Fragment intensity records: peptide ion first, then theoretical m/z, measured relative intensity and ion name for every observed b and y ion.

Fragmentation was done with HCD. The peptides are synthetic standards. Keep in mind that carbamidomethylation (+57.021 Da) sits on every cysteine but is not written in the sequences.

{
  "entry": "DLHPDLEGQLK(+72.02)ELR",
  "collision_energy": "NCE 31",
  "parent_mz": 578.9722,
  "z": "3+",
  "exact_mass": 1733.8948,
  "msms": [[175.119, 37.1, "y1+"], [229.118, 3.6, "b2+"], [288.203, 42.3, "y2+"], [289.632, 1.2, "b5++"], [309.184, 21.8, "y4++"], [346.174, 0.8, "b6++"], [365.727, 16.4, "y5++"], [366.177, 49.3, "b3+"], [410.695, 5.3, "b7++"], [417.246, 73.8, "y3+"], [429.756, 2.3, "y6++"], [439.206, 5.4, "b8++"], [463.230, 2.7, "b4+"], [503.235, 0.5, "b9++"], [559.777, 1.3, "b10++"], [578.257, 65.5, "b5+"], [617.362, 100.0, "y4+"], [691.341, 38.7, "b6+"], [730.446, 63.7, "y5+"], [780.899, 0.4, "b13++"], [810.441, 1.2, "y13++"], [820.384, 47.3, "b7+"], [858.504, 5.6, "y6+"], [877.405, 16.8, "b8+"], [915.526, 18.5, "y7+"], [1005.464, 31.5, "b9+"], [1044.568, 2.0, "y8+"], [1118.548, 6.5, "b10+"], [1157.652, 0.4, "y9+"], [1318.664, 0.5, "b11+"], [1369.732, 0.3, "y11+"], [1447.706, 0.7, "b12+"]]
}

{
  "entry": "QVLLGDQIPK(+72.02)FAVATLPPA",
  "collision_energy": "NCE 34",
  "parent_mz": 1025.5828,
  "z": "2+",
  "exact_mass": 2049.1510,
  "msms": [[187.108, 41.1, "y2+"], [228.134, 4.3, "b2+"], [284.160, 100.0, "y3+"], [341.218, 5.9, "b3+"], [454.302, 2.1, "b4+"], [511.324, 1.6, "b5+"], [582.835, 2.5, "b10++"], [626.351, 2.0, "b6+"], [656.369, 1.3, "b11++"], [754.409, 6.0, "b7+"], [770.424, 2.3, "y14++"], [867.493, 13.3, "b8+"], [1164.662, 2.9, "b10+"]]
}

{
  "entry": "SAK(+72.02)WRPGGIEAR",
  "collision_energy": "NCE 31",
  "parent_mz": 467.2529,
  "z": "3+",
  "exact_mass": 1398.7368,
  "msms": [[159.076, 51.9, "b2+"], [175.119, 42.9, "y1+"], [180.100, 0.7, "b3++"], [246.156, 29.6, "y2+"], [273.156, 7.8, "y5++"], [350.193, 11.3, "y7++"], [351.190, 6.3, "b5++"], [359.193, 20.2, "b3+"], [428.243, 20.1, "y8++"], [488.283, 4.4, "y4+"], [521.283, 100.0, "y9++"], [545.304, 10.0, "y5+"], [577.801, 0.7, "b10++"], [613.320, 1.7, "b11++"], [621.341, 92.0, "y10++"], [656.860, 8.6, "y11++"], [699.378, 16.0, "y7+"], [701.373, 4.3, "b5+"], [855.447, 0.6, "b7+"], [912.469, 1.1, "b8+"]]
}

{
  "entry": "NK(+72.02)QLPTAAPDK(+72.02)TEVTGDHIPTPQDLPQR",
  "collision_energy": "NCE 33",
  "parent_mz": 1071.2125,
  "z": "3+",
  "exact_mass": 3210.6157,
  "msms": [[175.119, 15.5, "y1+"], [315.166, 75.9, "b2+"], [400.230, 15.3, "y3+"], [443.225, 67.8, "b3+"], [513.314, 36.8, "y4+"], [556.309, 16.8, "b4+"], [628.341, 2.8, "y5+"], [853.453, 16.2, "y7+"], [896.484, 4.0, "b8+"], [1051.553, 100.0, "y9+"], [1052.537, 43.3, "y18++"], [1158.577, 24.9, "y20++"], [1164.637, 9.4, "y10+"], [1194.095, 10.4, "y21++"], [1229.614, 7.6, "y22++"], [1280.138, 3.2, "y23++"], [1301.696, 15.1, "y11+"], [1328.664, 43.4, "y24++"], [1385.206, 5.5, "y25++"], [1416.723, 3.6, "y12+"], [1473.745, 3.7, "y13+"], [1574.792, 9.3, "y14+"], [1802.903, 3.7, "y16+"]]
}

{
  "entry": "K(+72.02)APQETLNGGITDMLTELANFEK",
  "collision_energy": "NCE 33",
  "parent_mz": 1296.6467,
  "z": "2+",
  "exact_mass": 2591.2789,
  "msms": [[147.113, 24.3, "y1+"], [272.160, 43.6, "b2+"], [276.155, 27.3, "y2+"], [369.213, 11.7, "b3+"], [423.224, 50.0, "y3+"], [537.267, 100.0, "y4+"], [608.304, 94.1, "y5+"], [626.314, 18.0, "b5+"], [706.342, 16.3, "y12++"], [721.388, 79.2, "y6+"], [850.430, 47.5, "y7+"], [951.478, 73.7, "y8+"], [1064.562, 31.4, "y9+"], [1161.070, 30.3, "y21++"], [1195.603, 46.3, "y10+"], [1196.589, 18.4, "y22++"], [1310.630, 44.8, "y11+"], [1411.677, 62.7, "y12+"], [1581.783, 14.0, "y14+"], [1638.804, 73.7, "y15+"], [1752.847, 33.5, "y16+"], [1865.931, 29.9, "y17+"], [1966.979, 17.5, "y18+"]]
}